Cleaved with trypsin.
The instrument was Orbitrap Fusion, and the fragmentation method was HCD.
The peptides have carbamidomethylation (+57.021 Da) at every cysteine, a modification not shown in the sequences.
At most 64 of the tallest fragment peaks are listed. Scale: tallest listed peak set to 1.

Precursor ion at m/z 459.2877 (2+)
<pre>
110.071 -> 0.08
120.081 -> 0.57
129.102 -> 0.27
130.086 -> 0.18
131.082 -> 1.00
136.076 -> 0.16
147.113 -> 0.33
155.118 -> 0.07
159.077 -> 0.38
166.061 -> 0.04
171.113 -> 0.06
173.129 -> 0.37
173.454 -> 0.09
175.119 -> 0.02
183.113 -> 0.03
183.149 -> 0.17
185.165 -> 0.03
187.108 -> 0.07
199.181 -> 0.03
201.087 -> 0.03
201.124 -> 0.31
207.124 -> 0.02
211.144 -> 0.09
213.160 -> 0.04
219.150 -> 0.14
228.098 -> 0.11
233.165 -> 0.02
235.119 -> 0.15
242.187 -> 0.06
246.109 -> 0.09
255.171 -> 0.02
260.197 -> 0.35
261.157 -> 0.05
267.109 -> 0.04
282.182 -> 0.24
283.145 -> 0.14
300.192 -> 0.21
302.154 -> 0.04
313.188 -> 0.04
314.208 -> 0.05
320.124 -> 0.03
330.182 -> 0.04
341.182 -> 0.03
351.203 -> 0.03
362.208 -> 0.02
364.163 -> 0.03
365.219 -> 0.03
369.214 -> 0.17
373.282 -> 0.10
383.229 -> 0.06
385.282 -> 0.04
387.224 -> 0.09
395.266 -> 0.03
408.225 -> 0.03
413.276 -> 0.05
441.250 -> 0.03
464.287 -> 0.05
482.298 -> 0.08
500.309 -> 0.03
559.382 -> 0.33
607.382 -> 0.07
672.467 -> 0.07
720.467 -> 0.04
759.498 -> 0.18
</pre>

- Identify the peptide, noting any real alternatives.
  SASIVSLLK
Conf.: 99%

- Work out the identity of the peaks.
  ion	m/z
y1	147.11
y2	260.20
y3	373.28
y5	559.38
y6	672.47
y7	759.50
b2	159.08
b3	246.11
y1-H2O	129.10
y1-NH3	130.09
y2-H2O	242.19
b3-H2O	228.10
b4-H2O	341.18
a2	131.08
SIV-H2O internal	282.18
SIV internal	300.19
SLL internal	314.21
SIVS internal	387.22
IVSL internal	413.28

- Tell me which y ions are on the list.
  y1, y2, y3, y5, y6 and y7.

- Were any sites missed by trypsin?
  The peptide contains none.

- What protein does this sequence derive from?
  Coenzyme A biosynthesis bifunctional protein CoaBC (coaBC, D5RBN0), residues 17 to 25.